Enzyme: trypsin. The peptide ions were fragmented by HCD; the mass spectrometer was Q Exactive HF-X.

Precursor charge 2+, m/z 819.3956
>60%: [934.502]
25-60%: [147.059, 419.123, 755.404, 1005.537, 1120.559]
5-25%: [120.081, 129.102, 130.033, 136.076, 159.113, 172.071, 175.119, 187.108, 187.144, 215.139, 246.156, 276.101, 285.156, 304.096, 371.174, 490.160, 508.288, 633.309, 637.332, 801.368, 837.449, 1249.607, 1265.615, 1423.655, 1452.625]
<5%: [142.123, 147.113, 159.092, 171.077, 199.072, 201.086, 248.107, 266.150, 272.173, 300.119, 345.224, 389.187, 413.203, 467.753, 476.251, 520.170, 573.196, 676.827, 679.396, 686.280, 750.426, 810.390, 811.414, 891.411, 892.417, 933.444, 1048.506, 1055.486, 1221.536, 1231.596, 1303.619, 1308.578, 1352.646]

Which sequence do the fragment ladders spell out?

The 2+ precursor at m/z 819.3956 corresponds to a neutral mass of 1636.777 Da.

y ladder from the C-terminus, baseline water + proton = 19.018:
y1 175.119: +156.101 = R
y2 246.156: +71.037 = A
y3 345.224: +99.068 = V
y4 508.288: +163.064 = Y
y5 637.332: +129.044 = E
y7 837.449: +200.117 = a gap consistent with L/I + S, or T + V
y8 934.502: +97.053 = P
y9 1005.537: +71.035 = A
y10 1120.559: +115.022 = D
y11 1249.607: +129.048 = E
y ion 1423.655: +174.048 = perhaps S + S
From the end of the y ladder to the whole peptide (MH+): 214.13 = a gap consistent with L/I + T

b series, reading in from the N-terminus, initial value a proton (1.007):
b2 215.139: +214.132 = a gap consistent with L/I + T
b ion 389.187: +174.048 = perhaps S + S

So far the sequence reads [214.132][174.048]EDAP[200.117]EYVAR, with masses in place of the unread parts.

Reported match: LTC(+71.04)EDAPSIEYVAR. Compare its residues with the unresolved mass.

214.132 = LT (calculated 214.132)
174.048 = C(+71.04) (calculated 174.046)
200.117 = SI (calculated 200.116)
The peptide's calculated mass is 1636.777 Da.

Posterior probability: 90%
Assignments: 175.119 (y1); 246.156 (y2); 345.224 (y3); 508.288 (y4); 637.332 (y5); 837.449 (y7); 934.502 (y8); 467.753 (y8++); 1005.537 (y9); 1120.559 (y10); 1249.607 (y11); 1423.655 (y12); 215.139 (b2); 389.187 (b3); 1231.596 (y11-H2O); 371.174 (b3-H2O); 686.280 (b6-H2O); 187.144 (a2); 810.390 (prec-H2O++); 248.107 (int(TC(+71.04)-CO)); 276.101 (int(TC(+71.04))); 304.096 (int(C(+71.04)E)); 419.123 (int(C(+71.04)ED)); 490.160 (int(C(+71.04)EDA)); 520.170 (int(TC(+71.04)ED)); 136.076 (imm(Y))